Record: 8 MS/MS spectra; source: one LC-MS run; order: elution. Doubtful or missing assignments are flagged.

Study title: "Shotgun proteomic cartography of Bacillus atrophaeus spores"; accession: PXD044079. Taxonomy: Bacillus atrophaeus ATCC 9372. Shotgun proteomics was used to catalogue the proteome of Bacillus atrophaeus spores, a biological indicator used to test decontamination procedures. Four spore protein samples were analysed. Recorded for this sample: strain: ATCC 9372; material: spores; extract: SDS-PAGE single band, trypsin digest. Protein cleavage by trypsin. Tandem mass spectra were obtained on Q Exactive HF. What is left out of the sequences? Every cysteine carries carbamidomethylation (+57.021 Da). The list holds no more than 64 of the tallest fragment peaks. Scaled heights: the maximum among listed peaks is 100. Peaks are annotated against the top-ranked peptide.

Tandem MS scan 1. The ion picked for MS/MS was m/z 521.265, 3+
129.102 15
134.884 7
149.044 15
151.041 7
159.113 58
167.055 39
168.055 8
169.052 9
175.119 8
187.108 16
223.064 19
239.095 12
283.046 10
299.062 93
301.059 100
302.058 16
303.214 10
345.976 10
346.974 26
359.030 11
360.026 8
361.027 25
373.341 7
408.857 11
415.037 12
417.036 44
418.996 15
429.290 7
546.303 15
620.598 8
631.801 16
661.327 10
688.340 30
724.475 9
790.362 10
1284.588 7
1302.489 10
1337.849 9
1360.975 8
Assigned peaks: y1-18 = 129.102, a2 = 159.113, b2 = 187.108, y2 = 303.214, y5 = 546.303, y11(2+) = 631.801, y6 = 661.327, y12(2+) = 688.340, y7 = 790.362
Peptide candidates:
1. SVLSEQKEN[Deamidated]GADRK (90%)
Protein match: Aminomethyltransferase (gcvT, A0ABN3ZFM5); Organism: Bacillus atrophaeus

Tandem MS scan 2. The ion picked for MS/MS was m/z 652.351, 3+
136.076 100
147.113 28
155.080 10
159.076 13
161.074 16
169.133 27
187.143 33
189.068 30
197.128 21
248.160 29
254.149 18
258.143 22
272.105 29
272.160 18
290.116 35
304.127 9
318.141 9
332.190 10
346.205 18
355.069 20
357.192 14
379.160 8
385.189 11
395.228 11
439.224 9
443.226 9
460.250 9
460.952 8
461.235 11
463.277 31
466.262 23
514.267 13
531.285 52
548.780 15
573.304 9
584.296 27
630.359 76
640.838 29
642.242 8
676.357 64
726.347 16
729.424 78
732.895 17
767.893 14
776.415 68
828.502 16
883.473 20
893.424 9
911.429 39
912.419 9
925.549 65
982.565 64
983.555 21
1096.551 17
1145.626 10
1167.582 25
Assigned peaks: y1 = 147.113, a2 = 161.074, b2 = 189.068, SIA-18 internal = 254.149, y3-17 = 258.143, b3-18 = 272.105, SIA internal = 272.160, b3 = 290.116, y4 = 346.205, b4-18 = 385.189, y5-18 = 443.226, y5 = 461.235, y11(2+) = 548.780, y12(2+) = 584.296, y13(2+) = 640.838, y14(2+) = 676.357, y7 = 726.347, y15(2+) = 732.895, y16-17(2+) = 767.893, y16(2+) = 776.415, y18(2+) = 883.473, y9-18 = 893.424, y9 = 911.429, y11 = 1096.551, y12 = 1167.582
Peptide candidates:
1. GMTLSIALAGKGQHQDAGAK as its M+1 isotope (90%)
Protein match: FeS cluster formation protein (BATR1942_14250, A0ABM5M0W1); Organism: Bacillus atrophaeus

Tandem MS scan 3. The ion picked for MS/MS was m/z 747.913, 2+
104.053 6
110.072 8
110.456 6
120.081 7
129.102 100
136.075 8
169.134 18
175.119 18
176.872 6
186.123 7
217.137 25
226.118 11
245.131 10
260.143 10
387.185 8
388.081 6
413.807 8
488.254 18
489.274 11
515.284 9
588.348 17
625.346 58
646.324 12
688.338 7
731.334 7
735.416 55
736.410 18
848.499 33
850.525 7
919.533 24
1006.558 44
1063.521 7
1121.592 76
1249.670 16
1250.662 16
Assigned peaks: M immonium = 104.053, F immonium = 120.081, y1 = 175.119, a2 = 217.137, b2 = 245.131, MK internal = 260.143, DSAI internal = 387.185, b4 = 488.254, y4 = 489.274, y5 = 588.348, y11(2+) = 625.346, b6 = 646.324, y6 = 735.416, y7 = 848.499, y8 = 919.533, y9 = 1006.558, y10 = 1121.592, y11 = 1249.670
Peptide candidates:
1. LMKDSAIFVNISR as its M+1 isotope (99%)
Protein match: 2-hydroxyacid dehydrogenase (BATR1942_15240, A0ABN3ZEP6); Organism: Bacillus atrophaeus

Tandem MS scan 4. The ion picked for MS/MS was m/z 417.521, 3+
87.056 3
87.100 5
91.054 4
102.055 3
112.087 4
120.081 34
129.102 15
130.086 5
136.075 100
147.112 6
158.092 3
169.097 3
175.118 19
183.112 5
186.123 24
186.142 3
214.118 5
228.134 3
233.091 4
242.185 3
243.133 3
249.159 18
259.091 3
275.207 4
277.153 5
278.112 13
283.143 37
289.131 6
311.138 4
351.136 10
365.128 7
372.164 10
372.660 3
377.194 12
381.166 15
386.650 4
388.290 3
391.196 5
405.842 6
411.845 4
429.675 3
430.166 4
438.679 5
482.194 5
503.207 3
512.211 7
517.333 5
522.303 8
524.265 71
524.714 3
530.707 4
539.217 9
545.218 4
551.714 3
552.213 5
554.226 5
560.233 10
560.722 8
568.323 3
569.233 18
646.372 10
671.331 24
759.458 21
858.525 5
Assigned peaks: N immonium = 87.056, R-17 immonium = 112.087, F immonium = 120.081, Y immonium = 136.075, y1-17 = 158.092, y1 = 175.118, b2 = 228.134, prec-17(3+) = 411.845, y7-18(2+) = 429.675, y7-17(2+) = 430.166, y7(2+) = 438.679, y8-18(2+) = 503.207, y8(2+) = 512.211, y4 = 522.303, y9-18(2+) = 560.233, y9-17(2+) = 560.722, y9(2+) = 569.233
Peptide candidates:
1. LNFDSNALYR and a calcium ion in place of two protons (+37.947 Da), position not fixed by the fragments (90%)
Protein match: Succinate--CoA ligase [ADP-forming] subunit beta (sucC, A0ABN3Z9V8); Organism: Bacillus atrophaeus

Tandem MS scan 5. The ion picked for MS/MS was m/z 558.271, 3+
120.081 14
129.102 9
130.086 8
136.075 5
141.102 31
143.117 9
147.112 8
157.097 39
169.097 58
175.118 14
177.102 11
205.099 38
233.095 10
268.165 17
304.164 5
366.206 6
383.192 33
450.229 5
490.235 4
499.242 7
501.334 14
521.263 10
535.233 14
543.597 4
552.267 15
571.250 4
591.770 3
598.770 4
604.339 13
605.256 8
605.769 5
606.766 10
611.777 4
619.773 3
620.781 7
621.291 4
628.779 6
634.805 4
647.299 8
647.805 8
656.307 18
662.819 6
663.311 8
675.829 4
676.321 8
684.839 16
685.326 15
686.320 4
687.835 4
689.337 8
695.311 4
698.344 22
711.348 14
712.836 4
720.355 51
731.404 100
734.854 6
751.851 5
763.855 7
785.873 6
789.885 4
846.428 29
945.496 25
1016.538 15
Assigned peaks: no assignments
Peptide candidates: unknown

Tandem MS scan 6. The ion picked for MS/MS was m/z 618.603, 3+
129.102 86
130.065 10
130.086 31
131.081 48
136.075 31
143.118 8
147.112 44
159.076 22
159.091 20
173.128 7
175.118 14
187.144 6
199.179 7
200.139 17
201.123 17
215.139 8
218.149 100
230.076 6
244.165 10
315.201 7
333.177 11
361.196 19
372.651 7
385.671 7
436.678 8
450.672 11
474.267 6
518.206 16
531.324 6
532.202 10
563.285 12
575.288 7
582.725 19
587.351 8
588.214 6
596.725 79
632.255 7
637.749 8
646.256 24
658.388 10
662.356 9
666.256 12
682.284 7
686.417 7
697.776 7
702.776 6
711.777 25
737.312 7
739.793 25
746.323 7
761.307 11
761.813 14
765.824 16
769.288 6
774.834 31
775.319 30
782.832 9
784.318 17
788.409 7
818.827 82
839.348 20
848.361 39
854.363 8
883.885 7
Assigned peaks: y1-18 = 129.102, y1-17 = 130.086, a2 = 131.081, Y immonium = 136.075, y1 = 147.112, b2 = 159.076, y2-18 = 200.139, y2-17 = 201.123, y2 = 218.149, y3 = 333.177, y5 = 563.285, y6 = 662.356, y12-18(2+) = 737.312, y12(2+) = 746.323, y13-18(2+) = 765.824, y13(2+) = 774.834, y14-18(2+) = 839.348, y14(2+) = 848.361, y15(2+) = 883.885
Peptide candidates:
1. SAFGELEQYEVMVDAK + a calcium ion in place of two protons (+37.947 Da) (site open) (90%)
Protein match: YtzB (BATR1942_12740, A0ABM5M0D2); Organism: Bacillus atrophaeus

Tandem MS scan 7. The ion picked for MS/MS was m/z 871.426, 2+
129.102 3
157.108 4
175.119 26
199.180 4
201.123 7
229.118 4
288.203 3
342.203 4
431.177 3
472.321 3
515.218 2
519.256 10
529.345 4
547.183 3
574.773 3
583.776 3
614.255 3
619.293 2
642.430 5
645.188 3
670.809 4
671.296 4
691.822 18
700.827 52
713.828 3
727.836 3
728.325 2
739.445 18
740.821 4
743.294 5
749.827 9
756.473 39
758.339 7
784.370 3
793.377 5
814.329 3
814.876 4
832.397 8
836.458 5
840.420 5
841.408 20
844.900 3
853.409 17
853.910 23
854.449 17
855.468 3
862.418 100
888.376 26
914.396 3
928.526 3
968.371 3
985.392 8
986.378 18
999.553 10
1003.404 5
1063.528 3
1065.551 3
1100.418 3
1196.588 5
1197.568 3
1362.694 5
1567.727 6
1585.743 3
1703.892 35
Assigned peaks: no assignments
Peptide candidates: none found

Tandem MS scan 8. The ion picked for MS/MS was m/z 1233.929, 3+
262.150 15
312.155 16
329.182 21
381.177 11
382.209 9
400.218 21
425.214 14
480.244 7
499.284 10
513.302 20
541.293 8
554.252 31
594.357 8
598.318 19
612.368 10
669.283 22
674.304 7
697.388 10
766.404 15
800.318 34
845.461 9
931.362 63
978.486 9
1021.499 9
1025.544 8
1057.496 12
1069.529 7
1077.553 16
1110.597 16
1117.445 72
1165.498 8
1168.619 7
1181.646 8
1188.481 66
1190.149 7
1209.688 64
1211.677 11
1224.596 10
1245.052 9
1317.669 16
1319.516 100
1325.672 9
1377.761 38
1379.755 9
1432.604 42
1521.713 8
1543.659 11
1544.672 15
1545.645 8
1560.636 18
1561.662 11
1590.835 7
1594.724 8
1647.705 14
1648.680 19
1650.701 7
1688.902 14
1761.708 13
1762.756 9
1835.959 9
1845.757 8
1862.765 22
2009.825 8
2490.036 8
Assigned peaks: y2 = 262.150, DVP internal = 312.155, ISQ internal = 329.182, PAPD internal = 381.177, b4-18 = 382.209, b4 = 400.218, y3 = 425.214, PAPDV internal = 480.244, b5 = 513.302, PTKDV internal = 541.293, y4 = 554.252, b6-18 = 594.357, b6 = 612.368, y5 = 669.283, y6 = 800.318, y7 = 931.362, b11 = 1110.597, y8 = 1117.445, y9 = 1188.481, b23(2+) = 1190.149, b12 = 1209.688, y21(2+) = 1245.052, y10 = 1319.516, b14 = 1377.761, y11 = 1432.604, y12-17 = 1543.659, y12-17 13C = 1544.672, y12 = 1560.636, y13 = 1647.705, b17 = 1688.902, y14 = 1761.708, b18 = 1835.959, y15-17 = 1845.757, y15 = 1862.765, y16 = 2009.825
Peptide candidates:
1. AISQIVGPTKDVPAPDVFTNSQIMAWMMDEYSR as its M+2 isotope (99%)
Protein match: Glutamate dehydrogenase (BATR1942_09360, A0ABM5LXZ8); Organism: Bacillus atrophaeus